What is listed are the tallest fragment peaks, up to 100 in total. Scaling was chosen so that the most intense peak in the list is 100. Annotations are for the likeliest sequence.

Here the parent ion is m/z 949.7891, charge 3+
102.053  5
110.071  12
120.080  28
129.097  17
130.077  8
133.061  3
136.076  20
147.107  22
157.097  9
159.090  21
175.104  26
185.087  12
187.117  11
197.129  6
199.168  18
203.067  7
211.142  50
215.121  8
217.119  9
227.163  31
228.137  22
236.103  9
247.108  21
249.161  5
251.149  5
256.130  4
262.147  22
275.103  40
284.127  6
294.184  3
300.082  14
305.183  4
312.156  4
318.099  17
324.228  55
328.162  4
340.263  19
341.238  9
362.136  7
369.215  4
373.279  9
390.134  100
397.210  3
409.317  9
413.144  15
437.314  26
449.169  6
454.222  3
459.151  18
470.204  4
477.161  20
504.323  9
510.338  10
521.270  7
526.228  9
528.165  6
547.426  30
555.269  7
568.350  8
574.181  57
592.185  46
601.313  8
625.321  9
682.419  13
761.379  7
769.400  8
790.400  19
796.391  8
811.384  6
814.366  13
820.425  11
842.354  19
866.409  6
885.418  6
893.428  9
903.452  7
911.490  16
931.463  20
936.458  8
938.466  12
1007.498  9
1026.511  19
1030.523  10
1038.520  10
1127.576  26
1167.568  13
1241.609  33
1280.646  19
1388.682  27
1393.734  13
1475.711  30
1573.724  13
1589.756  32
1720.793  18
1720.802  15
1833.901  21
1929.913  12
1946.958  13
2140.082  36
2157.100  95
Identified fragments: b3 390.134, y19 2157.100, b5-18 574.181, int(PLL) 324.228, int(PL) 211.142, b5 592.185, b2 275.103, y19-17 2140.082, y11 1241.609, y14 1589.756, y13 1475.711, imm F 120.080, y12 1388.682, b10 1127.576, int(PLLL) 437.314, a2 247.108, y16 1833.901, imm Y 136.076, b4 477.161, y9 1026.511, b4-18 459.151, b15 1720.793, y8 911.490, y17 1946.958, y6 682.419, imm H 110.071, y17-17 1929.913, y4 510.338, y18^2 1030.523, y3 373.279, int(PLLLM) 568.350, int(DS) 203.067, a3 362.136, a4 449.169, int(VP) 197.129, int(HL) 251.149, int(DVP) 312.156
Shortlist:
1. [Gln->pyro-Glu]-QYDSDVPLLLMNSFNTDNDTAHLIK | 0.99
Elemental formula: C125H191N31O43S
Calculated mass: 2846.3433 Da
Share of listed intensity explained: 57%
Order not fixed by the main ion series: Q1-Y2, N18-D19, T20-A21, L23-K25

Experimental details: Proteolysis was carried out with trypsin.